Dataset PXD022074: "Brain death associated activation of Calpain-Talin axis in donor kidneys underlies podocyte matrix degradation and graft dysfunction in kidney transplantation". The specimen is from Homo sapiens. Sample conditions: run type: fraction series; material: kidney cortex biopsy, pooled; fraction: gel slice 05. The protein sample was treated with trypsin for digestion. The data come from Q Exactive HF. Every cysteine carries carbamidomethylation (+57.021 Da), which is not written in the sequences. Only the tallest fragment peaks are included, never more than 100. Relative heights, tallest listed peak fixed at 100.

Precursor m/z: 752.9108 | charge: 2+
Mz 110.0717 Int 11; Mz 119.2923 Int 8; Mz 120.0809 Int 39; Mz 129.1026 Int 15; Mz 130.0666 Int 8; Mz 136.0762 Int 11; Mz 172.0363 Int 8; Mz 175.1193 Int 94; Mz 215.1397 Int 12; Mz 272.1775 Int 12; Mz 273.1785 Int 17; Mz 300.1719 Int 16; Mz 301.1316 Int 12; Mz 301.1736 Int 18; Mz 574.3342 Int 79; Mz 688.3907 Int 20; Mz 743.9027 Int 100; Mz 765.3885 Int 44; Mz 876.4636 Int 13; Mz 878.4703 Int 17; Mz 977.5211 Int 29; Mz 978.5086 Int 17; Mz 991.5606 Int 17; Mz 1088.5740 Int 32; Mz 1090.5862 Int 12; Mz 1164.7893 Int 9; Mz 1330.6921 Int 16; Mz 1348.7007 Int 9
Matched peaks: [(175.12, "y1"), (765.39, "y7"), (878.47, "y8"), (991.56, "y9"), (574.33, "y10++"), (688.39, "y12++"), (1088.57, "b10"), (1330.69, "b12"), (215.14, "a2"), (743.90, "precursor-H2O++"), (120.08, "Imm-F")]
Top candidate: ELDRLLSGFGLER
Probability: 99%
PTMs: none
Chemical formula: C66H109N19O21
Calculated monoisotopic mass: 1503.8045 Da
Precursor error: +1.7 ppm
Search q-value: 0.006
Source protein: Tensin-1 (TNS1, Q9HBL0)
Residues: 564-576
Species: Homo sapiens
Order not fixed by the main ion series: L2-D3, S7-G10, L11-E12